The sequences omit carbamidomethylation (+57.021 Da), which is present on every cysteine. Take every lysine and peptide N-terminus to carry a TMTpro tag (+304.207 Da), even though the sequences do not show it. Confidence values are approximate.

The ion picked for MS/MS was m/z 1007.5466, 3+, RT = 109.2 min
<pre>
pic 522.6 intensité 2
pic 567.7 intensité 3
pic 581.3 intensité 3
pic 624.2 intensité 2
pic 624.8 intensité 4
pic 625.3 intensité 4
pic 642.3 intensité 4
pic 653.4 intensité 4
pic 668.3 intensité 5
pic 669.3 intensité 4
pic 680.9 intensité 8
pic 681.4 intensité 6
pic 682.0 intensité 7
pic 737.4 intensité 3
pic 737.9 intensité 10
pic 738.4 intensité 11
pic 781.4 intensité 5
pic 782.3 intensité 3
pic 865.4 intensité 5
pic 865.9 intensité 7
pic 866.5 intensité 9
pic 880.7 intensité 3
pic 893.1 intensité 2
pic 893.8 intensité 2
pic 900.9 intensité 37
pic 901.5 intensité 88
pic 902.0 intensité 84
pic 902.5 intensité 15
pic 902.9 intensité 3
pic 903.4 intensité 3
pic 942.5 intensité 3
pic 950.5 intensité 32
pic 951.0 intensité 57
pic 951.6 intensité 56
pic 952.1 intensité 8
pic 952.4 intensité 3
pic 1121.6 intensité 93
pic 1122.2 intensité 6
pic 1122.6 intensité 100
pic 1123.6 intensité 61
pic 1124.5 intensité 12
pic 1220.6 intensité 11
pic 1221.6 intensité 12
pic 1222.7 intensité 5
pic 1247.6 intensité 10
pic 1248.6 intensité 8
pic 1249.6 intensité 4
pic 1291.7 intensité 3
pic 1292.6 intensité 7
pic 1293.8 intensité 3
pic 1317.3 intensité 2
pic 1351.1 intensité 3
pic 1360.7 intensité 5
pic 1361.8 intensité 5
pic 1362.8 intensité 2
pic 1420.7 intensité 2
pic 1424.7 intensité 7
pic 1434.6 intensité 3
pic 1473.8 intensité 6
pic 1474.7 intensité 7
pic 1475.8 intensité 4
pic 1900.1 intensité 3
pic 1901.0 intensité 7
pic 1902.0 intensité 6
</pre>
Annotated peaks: 581.3 = y4 | 668.3 = y5 +S | 781.4 = y6 +L | 1121.6 = y10 | 1220.6 = y11 +V | 1291.7 = y12 +A | 1247.6 = b9 | 1360.7 = b10 +L | 680.9 = b10++ | 1473.8 = b11 +L | 737.9 = b11++ | 865.4 = b13++ +QQ | 901.5 = b14++ +A | 1900.1 = b15 +V | 951.0 = b15++ | 782.3 = y6 M+1 | 1248.6 = b9 M+1 | 1474.7 = b11 M+1
Interpretation: IAVDEACAILLQQAVPGSVLSCVFR (90%)
Elemental formula: C127[13C]7H223N33[15N]2O39S2
Precursor error: +0.7 ppm
Share of listed intensity explained: 36%
Cleavages seen: 9 of 24
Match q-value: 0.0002

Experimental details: Species: Streptomyces formicae. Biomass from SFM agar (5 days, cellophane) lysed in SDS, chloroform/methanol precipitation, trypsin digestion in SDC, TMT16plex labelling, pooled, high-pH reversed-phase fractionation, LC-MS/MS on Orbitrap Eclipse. Conditions of this sample: material: whole-cell biomass; medium: SFM agar; time: 5 days growth. Cleaved with trypsin. Instrument: Orbitrap Eclipse (fragmentation by CID). The fragment scans are low resolution (about ±0.5 m/z).